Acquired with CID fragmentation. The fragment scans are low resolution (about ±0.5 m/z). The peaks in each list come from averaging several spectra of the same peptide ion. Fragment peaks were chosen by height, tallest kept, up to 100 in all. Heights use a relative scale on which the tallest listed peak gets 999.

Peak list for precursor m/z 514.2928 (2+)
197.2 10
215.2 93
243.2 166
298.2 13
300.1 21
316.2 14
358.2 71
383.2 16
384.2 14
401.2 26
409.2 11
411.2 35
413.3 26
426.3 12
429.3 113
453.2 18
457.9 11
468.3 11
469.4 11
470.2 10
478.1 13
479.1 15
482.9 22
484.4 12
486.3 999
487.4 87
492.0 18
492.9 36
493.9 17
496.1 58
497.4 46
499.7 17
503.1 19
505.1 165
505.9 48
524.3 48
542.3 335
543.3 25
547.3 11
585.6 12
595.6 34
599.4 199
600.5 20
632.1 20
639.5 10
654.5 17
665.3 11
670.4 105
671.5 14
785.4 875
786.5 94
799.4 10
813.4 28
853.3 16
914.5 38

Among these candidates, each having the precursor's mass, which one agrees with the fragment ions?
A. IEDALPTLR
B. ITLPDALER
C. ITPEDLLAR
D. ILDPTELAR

Candidate A, IEDALPTLR. Number of matched b and y ions: 13 for A, 5 for B, 5 for C and 4 for D.

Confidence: very strong
Fragment matches:
215.2	a2
243.2	b2
358.2	b3
401.2	a4
411.2	b4-H2O
429.3	b4
486.3	y4
487.4	y4 13C
505.1	p-H2O^2
524.3	b5-H2O
542.3	b5
543.3	b5 13C
599.4	y5
600.5	y5 13C
670.4	y6
671.5	y6 13C
785.4	y7
786.5	y7 13C
914.5	y8